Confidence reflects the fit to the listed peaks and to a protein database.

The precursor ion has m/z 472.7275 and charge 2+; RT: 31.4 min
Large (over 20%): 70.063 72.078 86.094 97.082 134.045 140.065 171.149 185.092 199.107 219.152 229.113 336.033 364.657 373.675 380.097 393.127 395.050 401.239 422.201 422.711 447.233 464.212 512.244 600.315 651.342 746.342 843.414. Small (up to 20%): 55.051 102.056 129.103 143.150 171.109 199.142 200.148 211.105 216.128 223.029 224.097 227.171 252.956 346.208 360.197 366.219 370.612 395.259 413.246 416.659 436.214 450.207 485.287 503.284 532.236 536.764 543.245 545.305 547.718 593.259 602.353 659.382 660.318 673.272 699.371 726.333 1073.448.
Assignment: TPSFSSYR
Confidence: highly likely, 90%
Other candidates: none in contention
Elemental formula: C42H61N11O14
Backbone bonds with an ion: 3 of 7
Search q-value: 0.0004
Measured neutral mass: 943.440 Da
Residues the ladder does not order: S3-F4, S5-R8
Fragment annotation: 70.063 (imm P), 171.109 (a_2), 199.107 (b_2), 373.675 (y_6++), 422.201 (y_7++), 464.212 (parent-NH3++), 512.244 (y_4), 746.342 (y_6)

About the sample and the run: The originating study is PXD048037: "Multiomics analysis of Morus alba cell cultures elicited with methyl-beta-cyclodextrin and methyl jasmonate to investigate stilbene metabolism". Species: Morus alba. The sample: material: suspension culture cells; extract: total protein, phenol extraction, tryptic digest. Protease: trypsin. How were the spectra acquired? On 6550 iFunnel Q-TOF LC/MS, using CID.